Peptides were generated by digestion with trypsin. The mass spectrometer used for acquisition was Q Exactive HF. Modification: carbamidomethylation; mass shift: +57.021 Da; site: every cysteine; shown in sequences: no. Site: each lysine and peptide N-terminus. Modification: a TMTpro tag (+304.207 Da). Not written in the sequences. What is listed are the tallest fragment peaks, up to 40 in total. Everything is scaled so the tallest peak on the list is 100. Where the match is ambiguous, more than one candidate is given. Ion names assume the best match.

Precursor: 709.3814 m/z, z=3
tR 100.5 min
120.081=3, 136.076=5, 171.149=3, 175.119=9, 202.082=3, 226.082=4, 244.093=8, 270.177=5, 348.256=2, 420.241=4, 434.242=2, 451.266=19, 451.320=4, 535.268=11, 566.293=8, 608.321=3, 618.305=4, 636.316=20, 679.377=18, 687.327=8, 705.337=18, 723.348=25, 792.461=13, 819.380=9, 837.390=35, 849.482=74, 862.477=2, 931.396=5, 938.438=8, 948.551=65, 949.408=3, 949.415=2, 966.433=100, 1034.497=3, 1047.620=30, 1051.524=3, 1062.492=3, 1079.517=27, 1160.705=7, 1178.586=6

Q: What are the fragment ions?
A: 175.119 -> y1 +R | 451.266 -> y3 +YI | 566.293 -> y4 +D | 679.377 -> y5 +I | 792.461 -> y6 +I | 849.482 -> y7 +G | 948.551 -> y8 +V | 1047.620 -> y9 +V | 1160.705 -> y10 +L | 420.241 -> b1 +D | 535.268 -> b2 +D | 636.316 -> b3 +T | 723.348 -> b4 +S | 837.390 -> b5 +N | 966.433 -> b6 +E | 1079.517 -> b7 +L | 1178.586 -> b8 +V | 434.242 -> y3-17 | 618.305 -> b3-18 | 705.337 -> b4-18 | 819.380 -> b5-18 | 949.408 -> b6-17 | 1062.492 -> b7-17 | 608.321 -> a3 | 938.438 -> a6 | 1051.524 -> a7 | 202.082 -> internal SN | 226.082 -> internal NE-18 | 244.093 -> internal NE | 136.076 -> imm Y

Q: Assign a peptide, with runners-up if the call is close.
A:
1) DDTSNELVVGIIDYIR (high, 99%)

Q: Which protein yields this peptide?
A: 1-phosphatidylinositol 3-phosphate 5-kinase (Pikfyve, A0A8I5YBG1), residues 2055 to 2070.

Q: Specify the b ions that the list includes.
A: b1, b2, b3, b4, b5, b6, b7 and b8.

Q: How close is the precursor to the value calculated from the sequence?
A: Error in ppm: -0.2 (calculated m/z 709.3815).

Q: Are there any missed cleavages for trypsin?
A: Zero.